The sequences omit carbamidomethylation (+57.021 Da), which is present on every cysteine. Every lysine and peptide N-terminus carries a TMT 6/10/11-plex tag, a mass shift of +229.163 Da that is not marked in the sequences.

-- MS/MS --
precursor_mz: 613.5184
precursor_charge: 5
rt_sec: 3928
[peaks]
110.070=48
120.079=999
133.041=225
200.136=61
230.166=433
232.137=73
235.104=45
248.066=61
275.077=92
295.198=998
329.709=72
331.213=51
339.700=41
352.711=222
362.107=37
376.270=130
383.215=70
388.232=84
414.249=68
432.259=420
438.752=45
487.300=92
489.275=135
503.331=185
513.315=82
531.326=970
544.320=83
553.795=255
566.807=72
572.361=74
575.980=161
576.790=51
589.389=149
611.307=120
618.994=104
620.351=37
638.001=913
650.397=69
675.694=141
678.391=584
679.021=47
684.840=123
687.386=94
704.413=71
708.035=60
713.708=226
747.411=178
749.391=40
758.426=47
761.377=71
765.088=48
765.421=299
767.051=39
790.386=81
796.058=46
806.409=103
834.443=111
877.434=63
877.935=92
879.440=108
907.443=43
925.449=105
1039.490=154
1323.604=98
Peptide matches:
1. TTVFSCNLGEKFDETTADGRK 99%
Modified residues: only the fixed ones; Theoretical neutral mass: 3062.5951 Da; Mass error: -12.9 ppm; Taxon: Mus musculus; Measured neutral mass: 3062.556 Da; Order taken from the database: G19-R20
What each peak is: 120.079 immonium F, 133.041 immonium C(cam), 230.166 cleaved tag, 235.104 internal-FS, 248.066 internal-SC, 275.077 internal-CN, 295.198 y3²⁺, 331.213 b1, 352.711 y4²⁺, 362.107 internal-SCN, 376.270 y1, 388.232 y5²⁺, 414.249 b2-H2O, 432.259 b2, 438.752 y6²⁺, 487.300 internal-EK, 489.275 y7²⁺, 503.331 a3, 513.315 b3-H2O, 531.326 b3, 544.320 internal-GEK, 553.795 y8²⁺, 572.361 y3-NH3, 575.980 y11³⁺, 589.389 y3, 611.307 y9²⁺, 618.994 y12³⁺, 620.351 internal-KFD, 638.001 y13³⁺, 650.397 a4, 675.694 y14³⁺, 678.391 b4, 684.840 y10²⁺, 687.386 y4-NH3, 704.413 y4, 713.708 y15³⁺, 747.411 b5-H2O, 749.391 internal-EKFD, 758.426 y5-NH3, 765.421 b5, 767.051 y16³⁺, 796.058 y17³⁺, 907.443 b6-H2O, 925.449 b6, 1039.490 b7

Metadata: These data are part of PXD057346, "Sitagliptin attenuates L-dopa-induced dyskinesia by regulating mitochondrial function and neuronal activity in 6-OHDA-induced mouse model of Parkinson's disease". The sample comes from Mus musculus. Recorded for this sample: run type: fraction series; material: striatum; mixed conditions: vehicle + L-dopa and sitagliptin + L-dopa; fraction: fraction 07. Enzyme used for proteolysis: trypsin. Measured on Orbitrap Exploris 240 (HCD).